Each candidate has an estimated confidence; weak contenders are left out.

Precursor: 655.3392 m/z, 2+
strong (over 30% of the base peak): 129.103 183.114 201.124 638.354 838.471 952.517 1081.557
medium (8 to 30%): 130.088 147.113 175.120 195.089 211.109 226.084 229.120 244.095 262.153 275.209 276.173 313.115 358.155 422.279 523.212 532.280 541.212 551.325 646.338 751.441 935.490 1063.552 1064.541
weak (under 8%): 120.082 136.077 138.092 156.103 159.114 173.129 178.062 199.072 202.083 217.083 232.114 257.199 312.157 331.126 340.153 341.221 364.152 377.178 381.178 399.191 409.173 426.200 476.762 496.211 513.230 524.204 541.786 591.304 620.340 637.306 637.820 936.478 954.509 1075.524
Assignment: EVENSISEFKK
Match probability: 0.99
Other contenders: none
Mods: none; Calculated monoisotopic mass: 1308.6561 Da; Mass error: +5.9 ppm; Intensity explained: 74%; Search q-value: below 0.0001
Fragment ions:
immonium F	120.082
y1-H2O	129.103
y1-NH3	130.088
y1	147.113
internal-SE-H2O	199.072
a2	201.124
internal-NS	202.083
b2-H2O	211.109
internal-SE	217.083
internal-EN-H2O	226.084
b2	229.120
internal-EN	244.095
y2-H2O	257.199
y2	275.209
internal-FK	276.173
internal-ENS-H2O	313.115
internal-ENS	331.126
b3-H2O	340.153
internal-SEF	364.152
y3	422.279
y8(2+)	476.762
y9-H2O(2+)	532.280
y4	551.325
y5-H2O	620.340
y5	638.354
p-H2O(2+)	646.338
y6	751.441
y7	838.471
y8-NH3	935.490
y8	952.517
y9-H2O	1063.552
y9-NH3	1064.541
y9	1081.557

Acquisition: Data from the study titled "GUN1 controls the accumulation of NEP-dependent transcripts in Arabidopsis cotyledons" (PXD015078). The sample was prepared from Arabidopsis thaliana. Soluble proteins from ground 6 DAS seedlings in HEPES buffer, short SDS-PAGE, in-gel trypsin digestion; nanoLC on a 40 cm C18 column, 60 min gradient, Q Exactive HF DDA (top 30). Sample conditions: strain: Col-0; genotype: wild type; material: seedlings (cotyledons); treatment: none (no lincomycin); time: 6 days after sowing; extract: soluble protein fraction. Protease: trypsin.